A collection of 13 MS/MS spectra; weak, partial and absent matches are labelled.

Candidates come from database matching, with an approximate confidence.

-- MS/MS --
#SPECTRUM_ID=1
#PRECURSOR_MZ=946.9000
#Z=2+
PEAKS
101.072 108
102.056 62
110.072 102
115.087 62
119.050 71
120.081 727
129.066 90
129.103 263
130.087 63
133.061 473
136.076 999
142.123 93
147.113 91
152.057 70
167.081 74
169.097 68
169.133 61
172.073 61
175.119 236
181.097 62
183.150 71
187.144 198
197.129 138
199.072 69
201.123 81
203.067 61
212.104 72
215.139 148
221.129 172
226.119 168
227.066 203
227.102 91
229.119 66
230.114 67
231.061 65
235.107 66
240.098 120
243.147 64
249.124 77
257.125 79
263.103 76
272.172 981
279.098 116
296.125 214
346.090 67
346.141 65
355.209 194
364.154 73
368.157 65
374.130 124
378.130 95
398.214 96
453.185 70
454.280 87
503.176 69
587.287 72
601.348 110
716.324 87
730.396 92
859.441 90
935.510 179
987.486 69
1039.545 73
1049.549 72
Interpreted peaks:
175.119: y_1 +R
272.172: y_2 +P
453.185: y_3 +T[Phospho]
215.139: b_2 +IT
355.209: y_3-H3PO4
454.280: y_4-H3PO4
601.348: y_5-H3PO4
730.396: y_6-H3PO4
859.441: y_7-H3PO4
987.486: y_8-H3PO4
197.129: b_2-H2O
187.144: a_2
346.141: internal TFD-H2O
364.154: internal TFD
378.130: internal FDD
101.072: imm(Q)
102.056: imm(E)
120.081: imm(F)
Best candidate: ITFDDSEQEEFVT[Phospho]PR
Estimated confidence: 99%
Other possibilities: n/a
Measured neutral mass: 1891.785 Da

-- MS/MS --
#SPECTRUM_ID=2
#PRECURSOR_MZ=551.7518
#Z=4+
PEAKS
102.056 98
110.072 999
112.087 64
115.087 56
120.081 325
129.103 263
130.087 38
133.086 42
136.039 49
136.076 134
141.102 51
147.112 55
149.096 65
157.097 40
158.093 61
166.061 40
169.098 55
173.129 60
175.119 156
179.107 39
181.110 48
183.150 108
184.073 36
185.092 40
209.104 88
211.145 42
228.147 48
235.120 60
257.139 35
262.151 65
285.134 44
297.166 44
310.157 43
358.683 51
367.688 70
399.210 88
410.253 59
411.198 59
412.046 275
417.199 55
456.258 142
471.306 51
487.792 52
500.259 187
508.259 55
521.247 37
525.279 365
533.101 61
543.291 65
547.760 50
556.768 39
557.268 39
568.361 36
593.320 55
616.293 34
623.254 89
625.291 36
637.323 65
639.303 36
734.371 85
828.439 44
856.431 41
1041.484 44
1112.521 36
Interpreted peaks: -
Best candidate: no reliable match
Measured neutral mass: 2202.978 Da

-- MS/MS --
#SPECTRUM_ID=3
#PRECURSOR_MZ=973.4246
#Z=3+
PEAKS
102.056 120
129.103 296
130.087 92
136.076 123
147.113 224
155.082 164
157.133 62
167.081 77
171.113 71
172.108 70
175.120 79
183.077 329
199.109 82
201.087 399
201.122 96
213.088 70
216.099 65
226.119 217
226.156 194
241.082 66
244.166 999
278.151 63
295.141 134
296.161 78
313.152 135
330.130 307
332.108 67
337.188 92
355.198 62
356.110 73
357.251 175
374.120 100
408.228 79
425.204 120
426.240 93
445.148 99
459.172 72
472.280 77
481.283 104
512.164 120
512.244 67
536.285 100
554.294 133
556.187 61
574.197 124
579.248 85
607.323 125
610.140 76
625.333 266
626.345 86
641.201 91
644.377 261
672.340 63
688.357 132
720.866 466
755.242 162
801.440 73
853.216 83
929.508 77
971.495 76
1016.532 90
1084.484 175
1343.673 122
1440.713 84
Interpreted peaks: -
Best candidate: unknown
Measured neutral mass: 2917.252 Da

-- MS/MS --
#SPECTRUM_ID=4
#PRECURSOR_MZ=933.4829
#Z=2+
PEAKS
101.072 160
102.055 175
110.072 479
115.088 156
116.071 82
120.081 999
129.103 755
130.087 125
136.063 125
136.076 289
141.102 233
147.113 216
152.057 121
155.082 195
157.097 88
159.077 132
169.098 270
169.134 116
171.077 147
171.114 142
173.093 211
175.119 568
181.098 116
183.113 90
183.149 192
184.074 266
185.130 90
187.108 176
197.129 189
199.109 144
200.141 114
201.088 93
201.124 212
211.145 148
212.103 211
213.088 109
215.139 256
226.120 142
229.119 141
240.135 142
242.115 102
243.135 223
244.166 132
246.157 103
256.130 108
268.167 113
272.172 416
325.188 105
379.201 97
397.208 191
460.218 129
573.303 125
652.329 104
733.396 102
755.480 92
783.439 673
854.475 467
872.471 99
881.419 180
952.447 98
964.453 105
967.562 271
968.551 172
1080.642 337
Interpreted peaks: -
Best candidate: unknown
Measured neutral mass: 1864.951 Da

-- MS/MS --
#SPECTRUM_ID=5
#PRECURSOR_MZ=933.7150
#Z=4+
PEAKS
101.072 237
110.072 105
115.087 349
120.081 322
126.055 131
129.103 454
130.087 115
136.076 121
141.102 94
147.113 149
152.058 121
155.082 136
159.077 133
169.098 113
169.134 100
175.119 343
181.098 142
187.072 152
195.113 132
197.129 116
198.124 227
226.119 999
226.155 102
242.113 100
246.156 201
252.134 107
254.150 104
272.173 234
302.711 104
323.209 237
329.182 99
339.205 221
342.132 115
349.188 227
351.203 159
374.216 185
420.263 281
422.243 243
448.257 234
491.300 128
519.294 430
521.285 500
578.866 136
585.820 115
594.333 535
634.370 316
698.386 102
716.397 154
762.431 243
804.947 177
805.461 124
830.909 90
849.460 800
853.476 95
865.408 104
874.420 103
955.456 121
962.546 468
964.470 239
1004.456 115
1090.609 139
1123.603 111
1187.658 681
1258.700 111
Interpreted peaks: -
Best candidate: no reliable match
Measured neutral mass: 3730.831 Da

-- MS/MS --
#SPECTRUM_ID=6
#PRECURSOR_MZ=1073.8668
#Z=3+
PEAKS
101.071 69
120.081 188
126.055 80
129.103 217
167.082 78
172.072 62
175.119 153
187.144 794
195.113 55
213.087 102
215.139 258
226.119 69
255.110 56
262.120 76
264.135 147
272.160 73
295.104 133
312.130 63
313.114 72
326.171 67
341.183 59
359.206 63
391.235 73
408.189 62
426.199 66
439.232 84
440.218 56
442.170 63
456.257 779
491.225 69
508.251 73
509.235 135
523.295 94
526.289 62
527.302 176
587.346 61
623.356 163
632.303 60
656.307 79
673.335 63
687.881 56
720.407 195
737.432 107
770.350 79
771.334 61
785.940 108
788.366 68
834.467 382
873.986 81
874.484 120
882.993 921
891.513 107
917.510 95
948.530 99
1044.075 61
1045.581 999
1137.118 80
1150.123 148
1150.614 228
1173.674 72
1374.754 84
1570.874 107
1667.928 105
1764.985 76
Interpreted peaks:
175.119: y_1 +R
359.206: y_3 +PS
456.257: y_4 +P
737.432: y_7 +PIA
891.513: y_9 +PG
948.530: y_10 +G
1045.581: y_11 +P
523.295: y_11²⁺
1173.674: y_12 +K
587.346: y_12²⁺
1374.754: y_14 +SN
687.881: y_14²⁺
1570.874: y_16 +PV
785.940: y_16²⁺
1667.928: y_17 +P
834.467: y_17²⁺
1764.985: y_18 +P
882.993: y_18²⁺
215.139: b_2 +TL
272.160: b_3 +G
439.232: y_4-NH3
623.356: y_6-NH3
720.407: y_7-NH3
874.484: y_9-NH3
873.986: y_18-H2O²⁺
917.510: y_19-H3PO4²⁺
426.199: b_5-NH3
673.335: b_7-H2O
788.366: b_8-NH3
187.144: a_2
172.072: internal GN
195.113: internal PP
213.087: internal PD
262.120: internal FN
326.171: internal PDL
391.235: internal PPPV
440.218: internal NPDL
120.081: imm(F)
Best candidate: TLGNGTFNPDLGTS[Phospho]PPPVSNKPGPGPIAPPSR
Estimated confidence: 95%
Other possibilities: n/a
Measured neutral mass: 3218.579 Da

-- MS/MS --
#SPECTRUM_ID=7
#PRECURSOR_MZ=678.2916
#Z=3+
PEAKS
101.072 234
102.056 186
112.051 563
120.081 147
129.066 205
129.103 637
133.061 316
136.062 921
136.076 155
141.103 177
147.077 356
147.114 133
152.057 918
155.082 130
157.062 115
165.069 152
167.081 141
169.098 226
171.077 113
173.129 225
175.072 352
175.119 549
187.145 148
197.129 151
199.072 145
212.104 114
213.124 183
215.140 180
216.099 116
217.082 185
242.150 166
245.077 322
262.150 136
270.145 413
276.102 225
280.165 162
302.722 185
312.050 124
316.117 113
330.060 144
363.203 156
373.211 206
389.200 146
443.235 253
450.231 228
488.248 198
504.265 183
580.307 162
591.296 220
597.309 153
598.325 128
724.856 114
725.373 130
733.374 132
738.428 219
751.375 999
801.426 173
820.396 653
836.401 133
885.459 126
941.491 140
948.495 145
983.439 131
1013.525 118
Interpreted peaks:
175.119: y_1 +R
262.150: y_2 +S
363.203: y_3 +T
450.231: y_4 +S
597.309: y_5 +F
751.375: y_7 +PG
175.072: b_2 +SS
389.200: b_4 +LT
733.374: y_7-H2O
820.396: y_8-H3PO4
948.495: y_9-H3PO4
157.062: b_2-H2O
270.145: b_3-H2O
147.077: a_2
120.081: imm(F)
Best candidate: SSLTS[Phospho]GSSSIKS[Phospho]PGFSTSR
Estimated confidence: 30%
Other possibilities: SSLTSGSS[Phospho]SIKS[Phospho]PGFSTSR (20%); SSLTSGSSS[Phospho]IKS[Phospho]PGFSTSR (20%); SSLTSGS[Phospho]SSIKS[Phospho]PGFSTSR (15%)
Too few site-determining ions to place the modification firmly.
Measured neutral mass: 2031.853 Da

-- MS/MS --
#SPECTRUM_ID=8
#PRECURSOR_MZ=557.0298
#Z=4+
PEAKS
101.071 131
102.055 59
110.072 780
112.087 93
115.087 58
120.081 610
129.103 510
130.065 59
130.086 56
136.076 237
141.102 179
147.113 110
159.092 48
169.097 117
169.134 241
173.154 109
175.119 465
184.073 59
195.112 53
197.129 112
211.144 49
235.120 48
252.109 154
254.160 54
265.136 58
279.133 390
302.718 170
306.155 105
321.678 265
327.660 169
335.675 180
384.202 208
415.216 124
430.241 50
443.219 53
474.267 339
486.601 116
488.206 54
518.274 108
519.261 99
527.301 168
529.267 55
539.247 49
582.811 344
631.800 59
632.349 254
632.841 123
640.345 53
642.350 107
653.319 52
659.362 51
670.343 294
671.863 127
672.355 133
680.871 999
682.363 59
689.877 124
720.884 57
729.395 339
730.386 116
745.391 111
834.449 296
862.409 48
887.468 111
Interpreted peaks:
175.119: y_1 +R
474.267: y_4 +PTT
631.800: y_11²⁺
519.261: y_14³⁺ +PPV
169.097: b_2 +PA
306.155: b_3 +H
443.219: b_4 +H
279.133: b_5²⁺ +N
670.343: b_6 +L
335.675: b_6²⁺
384.202: b_7²⁺ +P
640.345: y_6-H3PO4
834.449: y_8-H3PO4
582.811: y_11-H3PO4²⁺
632.349: y_12-H3PO4²⁺
680.871: y_13-H3PO4²⁺
729.395: y_14-H3PO4²⁺
539.247: b_5-H2O
653.319: b_6-NH3
141.102: a_2
415.216: a_4
642.350: a_6
169.134: internal PV-CO
195.112: internal PP
197.129: internal PV
211.144: internal LP
252.109: internal HN
254.160: internal RP
430.241: internal VSSR
527.301: internal PVSSR
110.072: imm(H)
112.087: imm(R-NH3)
632.841: y_12-H3PO4²⁺+i
Best candidate: PAHHNLPPVSSRPPPS[Phospho]PTTR
Estimated confidence: 95%
Other possibilities: n/a
Measured neutral mass: 2224.090 Da

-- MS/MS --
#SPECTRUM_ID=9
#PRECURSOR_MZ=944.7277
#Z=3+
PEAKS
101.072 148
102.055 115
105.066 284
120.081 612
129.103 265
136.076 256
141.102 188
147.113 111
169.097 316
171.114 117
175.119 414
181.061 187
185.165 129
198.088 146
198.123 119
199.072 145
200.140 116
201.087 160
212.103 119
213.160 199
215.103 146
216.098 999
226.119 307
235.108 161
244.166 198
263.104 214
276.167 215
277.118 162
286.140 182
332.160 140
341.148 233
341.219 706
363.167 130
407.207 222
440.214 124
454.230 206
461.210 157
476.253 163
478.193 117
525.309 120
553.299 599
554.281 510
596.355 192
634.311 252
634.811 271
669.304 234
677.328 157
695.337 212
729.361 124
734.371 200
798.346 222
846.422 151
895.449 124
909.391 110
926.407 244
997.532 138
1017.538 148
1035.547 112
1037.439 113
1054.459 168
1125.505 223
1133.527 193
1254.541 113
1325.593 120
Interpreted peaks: -
Best candidate: not identified
Measured neutral mass: 2831.161 Da

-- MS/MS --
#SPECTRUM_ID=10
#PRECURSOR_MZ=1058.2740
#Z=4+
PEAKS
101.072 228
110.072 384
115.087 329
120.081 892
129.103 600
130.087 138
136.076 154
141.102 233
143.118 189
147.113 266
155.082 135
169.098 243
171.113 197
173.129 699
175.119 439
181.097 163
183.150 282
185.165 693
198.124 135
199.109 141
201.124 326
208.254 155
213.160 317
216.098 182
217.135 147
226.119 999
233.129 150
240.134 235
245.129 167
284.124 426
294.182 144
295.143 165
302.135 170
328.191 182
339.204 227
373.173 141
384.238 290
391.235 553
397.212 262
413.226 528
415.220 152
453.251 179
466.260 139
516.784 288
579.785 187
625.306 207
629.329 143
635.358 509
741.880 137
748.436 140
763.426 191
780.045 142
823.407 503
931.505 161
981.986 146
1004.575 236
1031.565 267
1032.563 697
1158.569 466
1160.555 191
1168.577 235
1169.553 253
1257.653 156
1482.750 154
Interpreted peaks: -
Best candidate: not identified
Measured neutral mass: 4229.067 Da

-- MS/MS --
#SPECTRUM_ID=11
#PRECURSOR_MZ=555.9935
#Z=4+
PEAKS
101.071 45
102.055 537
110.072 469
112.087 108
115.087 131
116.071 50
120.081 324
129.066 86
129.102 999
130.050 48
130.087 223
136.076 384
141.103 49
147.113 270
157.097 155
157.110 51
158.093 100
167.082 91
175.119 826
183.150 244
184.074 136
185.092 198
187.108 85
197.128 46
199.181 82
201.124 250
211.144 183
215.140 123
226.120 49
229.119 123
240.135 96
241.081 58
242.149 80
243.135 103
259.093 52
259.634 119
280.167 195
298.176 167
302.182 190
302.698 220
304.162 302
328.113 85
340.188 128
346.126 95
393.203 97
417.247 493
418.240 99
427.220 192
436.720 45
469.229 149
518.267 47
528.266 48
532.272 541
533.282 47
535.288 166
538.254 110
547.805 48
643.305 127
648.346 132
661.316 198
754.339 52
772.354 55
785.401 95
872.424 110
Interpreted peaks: -
Best candidate: unknown
Measured neutral mass: 2219.945 Da

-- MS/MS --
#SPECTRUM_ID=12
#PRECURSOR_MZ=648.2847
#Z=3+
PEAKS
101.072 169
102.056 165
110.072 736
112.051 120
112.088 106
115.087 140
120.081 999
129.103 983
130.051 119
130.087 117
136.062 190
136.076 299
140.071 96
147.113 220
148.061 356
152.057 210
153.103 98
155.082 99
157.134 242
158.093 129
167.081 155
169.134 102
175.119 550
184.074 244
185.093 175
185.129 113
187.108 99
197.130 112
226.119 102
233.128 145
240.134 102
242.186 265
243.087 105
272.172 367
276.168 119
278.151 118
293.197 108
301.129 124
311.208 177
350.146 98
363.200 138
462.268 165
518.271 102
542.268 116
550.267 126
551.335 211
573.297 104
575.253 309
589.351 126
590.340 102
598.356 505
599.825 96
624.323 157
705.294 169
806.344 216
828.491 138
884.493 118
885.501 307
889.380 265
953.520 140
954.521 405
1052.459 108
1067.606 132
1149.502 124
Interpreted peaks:
175.119: y_1 +R
276.168: y_2 +T
363.200: y_3 +S
462.268: y_4 +V
705.294: y_5 +Y[Phospho]
806.344: y_6 +T
158.093: y_1-NH3
889.380: y_7-H3PO4
1052.459: y_8-H3PO4
1149.502: y_9-H3PO4
575.253: y_9-H3PO4²⁺
350.146: b_3-H2O
102.056: a_1
110.072: imm(H)
112.088: imm(R-NH3)
136.076: imm(Y)
Best candidate: ETHSKLPYT[Phospho]TY[Phospho]VSTR
Estimated confidence: 80%
Other possibilities: ETHSKLPYT[Phospho]T[Phospho]YVSTR (10%); ETHSKLPYTT[Phospho]Y[Phospho]VSTR (5%)
Too few site-determining ions to place the modification firmly.
Measured neutral mass: 1941.832 Da

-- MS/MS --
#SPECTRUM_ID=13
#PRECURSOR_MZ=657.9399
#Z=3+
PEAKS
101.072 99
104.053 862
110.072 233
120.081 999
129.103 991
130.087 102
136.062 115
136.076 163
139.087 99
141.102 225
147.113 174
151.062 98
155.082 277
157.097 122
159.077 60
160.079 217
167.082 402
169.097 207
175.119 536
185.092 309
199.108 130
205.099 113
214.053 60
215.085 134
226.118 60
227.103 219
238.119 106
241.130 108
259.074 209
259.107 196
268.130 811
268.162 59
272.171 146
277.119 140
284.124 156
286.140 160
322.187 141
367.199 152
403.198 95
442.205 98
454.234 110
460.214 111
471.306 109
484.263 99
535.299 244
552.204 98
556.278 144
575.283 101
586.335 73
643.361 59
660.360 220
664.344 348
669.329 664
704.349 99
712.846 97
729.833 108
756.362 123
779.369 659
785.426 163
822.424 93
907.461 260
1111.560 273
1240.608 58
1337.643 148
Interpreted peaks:
175.119: y_1 +R
322.187: y_2 +F
535.299: y_4 +NV
664.344: y_5 +E
779.369: y_6 +D
907.461: y_7 +K
454.234: y_7²⁺
1111.560: y_9 +GF
556.278: y_9²⁺
1240.608: y_10 +E
1337.643: y_11 +P
669.329: y_11²⁺
712.846: y_12²⁺ +S
756.362: y_13²⁺ +S
215.085: b_2-H3PO4
157.097: internal SP-CO
167.082: internal SP-H2O
185.092: internal SP
199.108: internal PE-CO
205.099: internal GF
227.103: internal PE
284.124: internal PEG
104.053: imm(M)
120.081: imm(F)
Best candidate: MT[Phospho]M[Oxidation]SSPEGFKDENVFR as its M+1 isotope
Estimated confidence: 85%
Other possibilities: M[Oxidation]T[Phospho]MSSPEGFKDENVFR as its M+1 isotope (10%)
Too few site-determining ions to place the modification firmly.
Measured neutral mass: 1970.798 Da (M+1 peak)

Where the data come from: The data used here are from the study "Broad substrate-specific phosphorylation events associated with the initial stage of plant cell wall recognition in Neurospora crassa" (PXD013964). The sample was sourced from Neurospora crassa. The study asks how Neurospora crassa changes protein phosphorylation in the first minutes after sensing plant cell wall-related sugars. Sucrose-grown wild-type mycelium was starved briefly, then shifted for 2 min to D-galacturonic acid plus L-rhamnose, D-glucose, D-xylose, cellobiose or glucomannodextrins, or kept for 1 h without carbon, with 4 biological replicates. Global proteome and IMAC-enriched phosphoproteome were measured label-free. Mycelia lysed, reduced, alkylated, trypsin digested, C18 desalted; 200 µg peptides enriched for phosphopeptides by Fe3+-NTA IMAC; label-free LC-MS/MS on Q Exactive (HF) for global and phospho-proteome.